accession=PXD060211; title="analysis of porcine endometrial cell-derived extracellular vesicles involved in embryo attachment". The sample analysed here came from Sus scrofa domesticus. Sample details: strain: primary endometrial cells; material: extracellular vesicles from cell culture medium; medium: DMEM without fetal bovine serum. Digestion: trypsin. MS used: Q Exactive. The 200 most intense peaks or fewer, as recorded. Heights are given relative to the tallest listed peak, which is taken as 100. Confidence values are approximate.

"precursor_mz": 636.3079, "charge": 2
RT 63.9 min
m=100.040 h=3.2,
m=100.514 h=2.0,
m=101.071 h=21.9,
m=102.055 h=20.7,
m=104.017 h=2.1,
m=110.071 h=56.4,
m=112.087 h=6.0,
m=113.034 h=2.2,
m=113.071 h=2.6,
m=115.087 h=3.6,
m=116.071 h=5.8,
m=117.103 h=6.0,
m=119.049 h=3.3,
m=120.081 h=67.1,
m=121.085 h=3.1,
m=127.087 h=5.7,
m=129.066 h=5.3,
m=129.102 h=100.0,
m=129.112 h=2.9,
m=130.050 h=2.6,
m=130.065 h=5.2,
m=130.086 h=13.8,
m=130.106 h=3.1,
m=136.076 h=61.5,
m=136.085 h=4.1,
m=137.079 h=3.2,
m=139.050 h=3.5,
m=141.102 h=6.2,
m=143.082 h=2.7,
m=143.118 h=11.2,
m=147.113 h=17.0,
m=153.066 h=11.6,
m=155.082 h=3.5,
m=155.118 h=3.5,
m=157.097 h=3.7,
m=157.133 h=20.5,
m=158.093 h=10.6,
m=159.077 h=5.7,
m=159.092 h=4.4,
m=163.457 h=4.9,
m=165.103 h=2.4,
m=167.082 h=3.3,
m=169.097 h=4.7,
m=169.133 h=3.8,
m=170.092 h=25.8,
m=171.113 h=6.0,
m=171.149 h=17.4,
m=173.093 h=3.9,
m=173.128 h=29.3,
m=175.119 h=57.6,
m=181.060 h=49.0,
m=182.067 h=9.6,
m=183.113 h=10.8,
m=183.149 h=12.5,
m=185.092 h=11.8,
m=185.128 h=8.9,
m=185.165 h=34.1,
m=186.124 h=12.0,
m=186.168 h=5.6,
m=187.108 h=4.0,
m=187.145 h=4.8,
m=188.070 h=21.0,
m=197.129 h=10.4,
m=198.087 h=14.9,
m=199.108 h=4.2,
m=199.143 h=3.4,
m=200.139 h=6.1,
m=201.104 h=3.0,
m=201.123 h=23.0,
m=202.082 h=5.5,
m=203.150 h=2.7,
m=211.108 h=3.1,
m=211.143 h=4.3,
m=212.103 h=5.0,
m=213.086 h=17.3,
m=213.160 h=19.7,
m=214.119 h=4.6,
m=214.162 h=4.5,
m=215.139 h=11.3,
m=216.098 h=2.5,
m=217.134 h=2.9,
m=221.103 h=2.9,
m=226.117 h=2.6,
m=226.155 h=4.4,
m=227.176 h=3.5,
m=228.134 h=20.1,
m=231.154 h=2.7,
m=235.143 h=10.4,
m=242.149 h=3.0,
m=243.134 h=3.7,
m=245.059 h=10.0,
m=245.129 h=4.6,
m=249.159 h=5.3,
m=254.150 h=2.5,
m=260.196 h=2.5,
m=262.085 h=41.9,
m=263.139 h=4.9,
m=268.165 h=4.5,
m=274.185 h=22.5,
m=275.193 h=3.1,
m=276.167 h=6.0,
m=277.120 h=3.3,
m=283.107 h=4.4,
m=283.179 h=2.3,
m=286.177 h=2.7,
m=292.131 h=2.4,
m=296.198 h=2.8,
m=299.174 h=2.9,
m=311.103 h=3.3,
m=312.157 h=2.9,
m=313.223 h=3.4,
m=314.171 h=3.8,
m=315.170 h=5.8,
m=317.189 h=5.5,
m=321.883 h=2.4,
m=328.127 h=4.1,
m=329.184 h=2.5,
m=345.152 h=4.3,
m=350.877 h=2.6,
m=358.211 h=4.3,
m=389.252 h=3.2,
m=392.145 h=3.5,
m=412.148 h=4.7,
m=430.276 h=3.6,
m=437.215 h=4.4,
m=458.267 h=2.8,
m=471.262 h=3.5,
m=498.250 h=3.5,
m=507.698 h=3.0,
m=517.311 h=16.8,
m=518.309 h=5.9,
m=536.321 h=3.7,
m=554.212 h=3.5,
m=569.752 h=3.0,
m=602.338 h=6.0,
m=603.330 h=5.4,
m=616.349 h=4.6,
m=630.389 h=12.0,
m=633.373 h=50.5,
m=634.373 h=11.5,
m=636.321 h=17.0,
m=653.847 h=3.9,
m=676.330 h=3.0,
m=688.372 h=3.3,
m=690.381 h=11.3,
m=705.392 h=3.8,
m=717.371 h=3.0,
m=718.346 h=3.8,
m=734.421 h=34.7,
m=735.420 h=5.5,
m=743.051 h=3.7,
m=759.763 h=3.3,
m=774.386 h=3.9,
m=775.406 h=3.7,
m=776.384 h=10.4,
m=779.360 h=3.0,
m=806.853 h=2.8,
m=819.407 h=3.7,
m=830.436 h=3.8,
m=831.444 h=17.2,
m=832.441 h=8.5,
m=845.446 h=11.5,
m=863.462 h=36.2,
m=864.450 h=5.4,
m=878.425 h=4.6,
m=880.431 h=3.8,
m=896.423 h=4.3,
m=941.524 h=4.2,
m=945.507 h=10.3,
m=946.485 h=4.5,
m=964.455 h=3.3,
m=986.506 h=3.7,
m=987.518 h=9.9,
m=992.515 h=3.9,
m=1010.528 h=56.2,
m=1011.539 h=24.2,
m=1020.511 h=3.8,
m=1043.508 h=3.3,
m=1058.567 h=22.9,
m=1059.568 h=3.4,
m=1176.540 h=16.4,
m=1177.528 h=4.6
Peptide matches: {"NM(+15.99)FETPFLTR": "99%"}
Chemical formula: C57H86N14O17S
Precursor mass error: -0.3 ppm
Share of listed intensity explained: 28%
Backbone bonds with an ion: 8 of 9
Residues the ladder does not order: N1-M2
Peak annotations: 120.081 is immonium F, 175.119 is y1, 1010.528 is y8, 633.373 is y5, 262.085 is b2, 863.462 is y7, 734.421 is y6, 1011.539 is y8 isotope, 102.055 is immonium E, 198.087 is b2-CH4SO, 845.446 is y7-H2O, 634.373 is y5 isotope, 158.093 is y1-NH3, 245.059 is b2-NH3, 276.167 is y2, 112.087 is immonium R-NH3, 518.309 is y4-H2O, 317.189 is y5^2, 735.420 is y6 isotope, 616.349 is y5-NH3, 358.211 is PFL internal, 992.515 is y8-H2O, 536.321 is y4, 389.252 is y3, 121.085 is immonium F isotope, 129.112 is immonium R